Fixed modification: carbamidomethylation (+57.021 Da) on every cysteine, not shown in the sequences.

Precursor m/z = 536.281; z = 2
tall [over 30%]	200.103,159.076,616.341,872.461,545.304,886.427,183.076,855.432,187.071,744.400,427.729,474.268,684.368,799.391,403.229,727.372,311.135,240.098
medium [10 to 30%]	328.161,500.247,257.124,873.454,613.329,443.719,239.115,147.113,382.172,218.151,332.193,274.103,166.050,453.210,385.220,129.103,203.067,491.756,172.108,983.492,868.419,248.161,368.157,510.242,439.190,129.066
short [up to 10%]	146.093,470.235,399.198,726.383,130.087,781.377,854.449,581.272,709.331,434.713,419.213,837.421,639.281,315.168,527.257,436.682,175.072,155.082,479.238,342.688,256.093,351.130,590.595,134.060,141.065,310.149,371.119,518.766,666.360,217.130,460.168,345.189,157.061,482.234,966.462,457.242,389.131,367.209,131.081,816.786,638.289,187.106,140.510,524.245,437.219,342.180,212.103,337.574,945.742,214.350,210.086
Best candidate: AQQQAAAANAK, confident
Modified residues: none | Chemical formula: C43H74N16O16 | Monoisotopic mass: 1070.5469 Da | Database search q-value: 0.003 | From protein: Glycine zipper domain-containing protein (RvY_13337-1, A0A1D1VW31) | Observed mass: 1070.547 Da | Specificity: one end was not made by the enzyme | Order not shown by the fragments: A1-Q2
Annotation: y1 at 147.113 | y2 at 218.151 | y3 at 332.193 | y4 at 403.229 | y5 at 474.268 | y6 at 545.304 | y7 at 616.341 | y8 at 744.400 | y9 at 872.461 | b2 at 200.103 | b3 at 328.161 | b5 at 527.257 | y1-H2O at 129.103 | y1-NH3 at 130.087 | y3-NH3 at 315.168 | y4-H2O at 385.220 | y5-NH3 at 457.242 | y8-NH3 at 727.372 | y9-NH3 at 855.432 | y10-NH3 at 983.492 | b2-NH3 at 183.076 | b3-H2O at 310.149 | b3-NH3 at 311.135 | b4-NH3 at 439.190 | b6-NH3 at 581.272 | a2 at 172.108 | internal QQ at 257.124 | internal QAAA at 342.180 | internal QQAA at 399.198

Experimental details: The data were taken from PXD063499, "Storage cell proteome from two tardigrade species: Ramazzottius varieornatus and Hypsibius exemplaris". Species in the dataset: Ramazzottius varieornatus and Hypsibius exemplaris. Conditions of this sample: material: storage cells; treatment: starved 48 h. Protease used: trypsin. Spectra were acquired by HCD fragmentation; the instrument was Orbitrap Exploris 480.